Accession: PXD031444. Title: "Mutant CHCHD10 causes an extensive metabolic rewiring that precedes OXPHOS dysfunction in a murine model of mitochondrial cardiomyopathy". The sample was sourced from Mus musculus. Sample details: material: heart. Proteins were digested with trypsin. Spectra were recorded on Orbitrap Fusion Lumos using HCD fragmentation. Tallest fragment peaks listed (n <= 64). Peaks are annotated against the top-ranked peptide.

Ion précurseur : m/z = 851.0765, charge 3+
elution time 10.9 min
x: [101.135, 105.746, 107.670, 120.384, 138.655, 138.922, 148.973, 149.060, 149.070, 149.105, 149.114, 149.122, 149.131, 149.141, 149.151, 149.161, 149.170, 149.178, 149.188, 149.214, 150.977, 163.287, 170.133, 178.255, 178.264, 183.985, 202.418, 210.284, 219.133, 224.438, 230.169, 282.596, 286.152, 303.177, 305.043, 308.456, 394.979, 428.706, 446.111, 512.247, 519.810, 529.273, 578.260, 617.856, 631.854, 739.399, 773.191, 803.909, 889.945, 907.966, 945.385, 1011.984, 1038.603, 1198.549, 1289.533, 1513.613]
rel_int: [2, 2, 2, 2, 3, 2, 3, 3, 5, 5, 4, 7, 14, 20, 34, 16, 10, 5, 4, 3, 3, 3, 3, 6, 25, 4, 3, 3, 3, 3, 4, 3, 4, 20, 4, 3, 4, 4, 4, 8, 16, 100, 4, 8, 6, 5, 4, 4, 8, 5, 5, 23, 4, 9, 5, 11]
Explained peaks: 286.152 (y(2)-NH3), 303.177 (y(2)), 512.247 (y(4)-NH3), 519.810 (b(4) 2+), 529.273 (y(4)), 631.854 (b(6) 2+), 739.399 (b(8) 2+), 803.909 (b(9) 2+), 889.945 (b(11) 2+), 945.385 (y(8)), 1011.984 (b(13) 2+), 1038.603 (b(4)), 1289.533 (y(11)), 1513.613 (y(13))
Proposed peptide: [TMTpro]-K[TMTpro]EGDHSSQEGDEDPEQR (prob. 90%)
Modified residues: a TMTpro tag on the N-terminus and a TMTpro tag on K1; From protein: Histidine-rich calcium-binding protein (Hrc, Q9WVE4); Residues: 522-538; Taxon: Mus musculus; Measured neutral mass: 2550.208 Da